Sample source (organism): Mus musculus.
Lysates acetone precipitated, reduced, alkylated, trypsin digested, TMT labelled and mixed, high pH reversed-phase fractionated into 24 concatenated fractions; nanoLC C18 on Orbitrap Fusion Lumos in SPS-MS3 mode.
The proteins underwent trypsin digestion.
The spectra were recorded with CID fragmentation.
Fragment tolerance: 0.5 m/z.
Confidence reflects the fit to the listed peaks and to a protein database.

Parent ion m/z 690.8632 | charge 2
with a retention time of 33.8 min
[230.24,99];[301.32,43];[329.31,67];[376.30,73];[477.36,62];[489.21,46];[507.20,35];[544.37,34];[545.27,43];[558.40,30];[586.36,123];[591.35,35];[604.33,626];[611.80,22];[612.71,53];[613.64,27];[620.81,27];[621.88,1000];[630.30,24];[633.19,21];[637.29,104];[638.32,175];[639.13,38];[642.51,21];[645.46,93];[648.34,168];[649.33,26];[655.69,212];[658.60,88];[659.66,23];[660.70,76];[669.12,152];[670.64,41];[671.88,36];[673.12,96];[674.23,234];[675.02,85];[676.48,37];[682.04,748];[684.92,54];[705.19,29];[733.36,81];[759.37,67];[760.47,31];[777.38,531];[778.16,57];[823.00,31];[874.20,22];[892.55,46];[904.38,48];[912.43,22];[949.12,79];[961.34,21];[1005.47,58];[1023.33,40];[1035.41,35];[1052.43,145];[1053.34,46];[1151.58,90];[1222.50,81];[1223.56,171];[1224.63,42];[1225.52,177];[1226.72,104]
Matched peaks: 301.32: a1; 329.31: b1; 376.30: y1; 477.36: y2; 489.21: b2; 586.36: b3-H2O; 591.35: y3; 604.33: b3; 630.30: y4-H2O; 648.34: y4; 649.33: y4 iso1; 682.04: prec-H2O(2+); 733.36: b4; 759.37: y5-H2O; 777.38: y5; 892.55: y6; 904.38: b6; 1005.47: b7; 1035.41: y7-NH3; 1052.43: y7; 1053.34: y7 iso1
Candidate peptides: {"(tmt)-VC(cam)DEGNTK(tmt)": "confident"}
Modifications: a TMT 6/10/11-plex tag on the N-terminus, carbamidomethylation on C2 and a TMT 6/10/11-plex tag on K8
Error: -0.2 ppm
Bonds covered: 7 of 7
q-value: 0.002
Protein: Vitamin D-binding protein (GC, Q3MHN5)
Location: 333-340
Organism: Bos taurus
Termini: one end was not made by the enzyme